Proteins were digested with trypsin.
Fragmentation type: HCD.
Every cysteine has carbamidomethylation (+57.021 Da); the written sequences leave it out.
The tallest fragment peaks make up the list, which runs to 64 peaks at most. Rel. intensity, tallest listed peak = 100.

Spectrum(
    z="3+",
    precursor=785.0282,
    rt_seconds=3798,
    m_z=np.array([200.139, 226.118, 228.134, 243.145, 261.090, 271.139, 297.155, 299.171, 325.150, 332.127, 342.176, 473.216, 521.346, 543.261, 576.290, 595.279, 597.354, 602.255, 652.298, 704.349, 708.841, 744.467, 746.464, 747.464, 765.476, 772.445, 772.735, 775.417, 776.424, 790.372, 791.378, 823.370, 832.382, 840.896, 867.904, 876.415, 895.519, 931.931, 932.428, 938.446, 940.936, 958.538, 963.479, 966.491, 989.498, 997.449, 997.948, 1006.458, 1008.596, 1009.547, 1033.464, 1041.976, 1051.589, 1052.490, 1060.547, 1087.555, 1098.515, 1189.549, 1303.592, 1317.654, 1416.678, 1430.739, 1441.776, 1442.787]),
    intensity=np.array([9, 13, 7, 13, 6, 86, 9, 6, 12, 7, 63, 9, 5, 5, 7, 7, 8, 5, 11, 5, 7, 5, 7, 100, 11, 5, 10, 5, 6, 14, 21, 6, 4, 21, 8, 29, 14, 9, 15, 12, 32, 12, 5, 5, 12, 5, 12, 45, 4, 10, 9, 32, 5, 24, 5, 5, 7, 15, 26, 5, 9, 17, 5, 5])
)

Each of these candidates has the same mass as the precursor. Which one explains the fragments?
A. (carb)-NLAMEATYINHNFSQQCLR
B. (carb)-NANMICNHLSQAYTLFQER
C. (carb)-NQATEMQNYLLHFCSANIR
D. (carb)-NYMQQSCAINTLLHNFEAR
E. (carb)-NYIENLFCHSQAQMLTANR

A
A count of matched b and y ions gives 22 for A, 1 for B, 2 for C, 1 for D and 4 for E.

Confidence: 0.99
Explained peaks: [(200.139, "int IN-CO"), (228.134, "int IN"), (243.145, "a2"), (261.090, "int ME"), (271.139, "b2"), (325.150, "b3-NH3"), (332.127, "int AME"), (342.176, "b3"), (473.216, "b4"), (576.290, "y4"), (595.279, "y9²⁺"), (602.255, "b5"), (652.298, "y10²⁺"), (704.349, "y5"), (708.841, "y11²⁺"), (790.372, "y12²⁺"), (791.378, "y6"), (832.382, "y13-NH3²⁺"), (840.896, "y13²⁺"), (867.904, "y14-NH3²⁺"), (876.415, "y14²⁺"), (931.931, "y15-H2O²⁺"), (932.428, "y15-NH3²⁺"), (938.446, "y7"), (940.936, "y15²⁺"), (997.449, "y16-H2O²⁺"), (997.948, "y16-NH3²⁺"), (1006.458, "y16²⁺"), (1041.976, "y17²⁺"), (1052.490, "y8"), (1098.515, "y18²⁺"), (1189.549, "y9"), (1303.592, "y10"), (1416.678, "y11")]